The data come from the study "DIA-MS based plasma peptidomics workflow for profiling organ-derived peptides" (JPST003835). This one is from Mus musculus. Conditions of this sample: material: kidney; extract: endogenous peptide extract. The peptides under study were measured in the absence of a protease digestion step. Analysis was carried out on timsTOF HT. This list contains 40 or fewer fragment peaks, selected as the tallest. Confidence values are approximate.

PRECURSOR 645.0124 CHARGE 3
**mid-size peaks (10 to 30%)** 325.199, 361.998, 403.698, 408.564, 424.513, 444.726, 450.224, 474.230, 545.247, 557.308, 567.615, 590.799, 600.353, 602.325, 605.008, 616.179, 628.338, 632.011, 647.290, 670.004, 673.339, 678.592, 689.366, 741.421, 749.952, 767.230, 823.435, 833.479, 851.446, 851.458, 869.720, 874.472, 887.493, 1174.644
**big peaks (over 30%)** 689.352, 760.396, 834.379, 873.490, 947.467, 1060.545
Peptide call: [Acetyl]-MDFREILLIASKGQGVN
Chance of being right: 99%
Close rivals: none close
Modified residues: acetylation on the N-terminus
Formula: C85H141N23O26S
Matched intensity: 54%
Bond coverage: 8 of 16
Protein match: Protein SPT2 homolog (Spty2d1, Q68FG3)
Location: 1-17
Neutral mass: 1932.015 Da
Stretches of unproven order: M1-I6, G13-G15, V16-N17
Ions assigned: 474.230 (y5), 602.325 (y6), 689.352 (y7), 760.396 (y8), 834.379 (b6), 851.458 (b15^2+), 873.490 (y9), 947.467 (b7), 1060.545 (b8)